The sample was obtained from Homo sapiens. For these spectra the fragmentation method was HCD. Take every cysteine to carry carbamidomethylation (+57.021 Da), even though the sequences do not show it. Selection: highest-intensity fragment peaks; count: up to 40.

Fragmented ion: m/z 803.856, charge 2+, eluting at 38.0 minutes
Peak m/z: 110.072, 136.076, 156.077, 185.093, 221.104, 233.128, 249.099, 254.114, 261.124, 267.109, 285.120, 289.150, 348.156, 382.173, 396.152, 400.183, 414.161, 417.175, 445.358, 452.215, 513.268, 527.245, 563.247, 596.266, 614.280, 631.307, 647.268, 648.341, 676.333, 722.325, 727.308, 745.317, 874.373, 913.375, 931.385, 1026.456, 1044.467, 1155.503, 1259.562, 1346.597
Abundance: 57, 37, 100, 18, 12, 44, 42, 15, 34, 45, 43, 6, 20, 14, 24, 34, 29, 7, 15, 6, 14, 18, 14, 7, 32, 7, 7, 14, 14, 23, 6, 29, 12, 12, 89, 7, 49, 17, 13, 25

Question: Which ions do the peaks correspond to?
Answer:
- 156.077: y1
- 931.385: y8
- 110.072: immonium H
- 1044.467: y9
- 267.109: y2-H2O
- 233.128: a2
- 285.120: y2
- 136.076: immonium Y
- 400.183: int(PSSQ)
- 261.124: b2
- 614.280: y5
- 414.161: y3
- 745.317: y6
- 1346.597: y12
- 396.152: y3-H2O
- 722.325: y13^2
- 348.156: b3
- 527.245: y4
- 185.093: int(PS)
- 1155.503: y10-NH3
- 513.268: int(PSSQL)
- 676.333: b6
- 563.247: b5
- 1259.562: y11
- 913.375: y8-H2O
- 1026.456: y9-H2O
- 596.266: y5-H2O
- 417.175: b4-H2O
- 727.308: y6-H2O

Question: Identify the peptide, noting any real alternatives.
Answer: YPSSQLGEMSLEEH
Probability: 99%

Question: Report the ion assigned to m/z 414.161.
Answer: The identity of the m/z 414.161 peak is y3: the last 3 residues (EEH), charge 1+.

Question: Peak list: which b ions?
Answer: b2, b3, b5 and b6.